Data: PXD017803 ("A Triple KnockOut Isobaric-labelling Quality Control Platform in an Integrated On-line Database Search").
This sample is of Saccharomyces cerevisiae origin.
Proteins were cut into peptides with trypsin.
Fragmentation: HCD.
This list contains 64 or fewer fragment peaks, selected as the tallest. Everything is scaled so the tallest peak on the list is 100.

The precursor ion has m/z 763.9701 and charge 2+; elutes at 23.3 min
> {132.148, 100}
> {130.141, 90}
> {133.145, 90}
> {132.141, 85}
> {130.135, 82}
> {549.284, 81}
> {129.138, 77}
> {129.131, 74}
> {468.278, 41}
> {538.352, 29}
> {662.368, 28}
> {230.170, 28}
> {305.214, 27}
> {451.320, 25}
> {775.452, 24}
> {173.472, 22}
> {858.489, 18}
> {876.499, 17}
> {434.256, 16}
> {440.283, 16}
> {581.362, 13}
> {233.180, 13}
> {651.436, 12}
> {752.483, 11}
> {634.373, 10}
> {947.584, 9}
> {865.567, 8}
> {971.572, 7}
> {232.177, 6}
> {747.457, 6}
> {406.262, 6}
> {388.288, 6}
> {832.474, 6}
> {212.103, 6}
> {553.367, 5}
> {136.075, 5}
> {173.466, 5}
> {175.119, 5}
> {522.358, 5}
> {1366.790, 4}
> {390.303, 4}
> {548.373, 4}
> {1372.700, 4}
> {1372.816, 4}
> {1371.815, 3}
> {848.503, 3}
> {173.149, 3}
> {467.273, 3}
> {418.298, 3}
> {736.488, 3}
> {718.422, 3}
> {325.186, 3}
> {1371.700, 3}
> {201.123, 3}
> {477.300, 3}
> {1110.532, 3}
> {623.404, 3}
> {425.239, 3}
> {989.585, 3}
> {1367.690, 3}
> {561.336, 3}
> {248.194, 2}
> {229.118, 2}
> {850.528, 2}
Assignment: [iTRAQ8plex]-EDILTISK[iTRAQ8plex]
Probability correct: 99%
Intensity explained: 28%
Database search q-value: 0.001
Precursor neutral mass: 1525.926 Da
Order taken from the database: none
Identified fragments:
305.21  cleaved tag
406.26  a1
434.26  b1
451.32  y1
538.35  y2
549.28  b2
634.37  a3
651.44  y3
662.37  b3
747.46  a4
752.48  y4
775.45  b4
848.50  a5
858.49  b5-H2O
865.57  y5
876.50  b5
971.57  b6-H2O
989.59  b6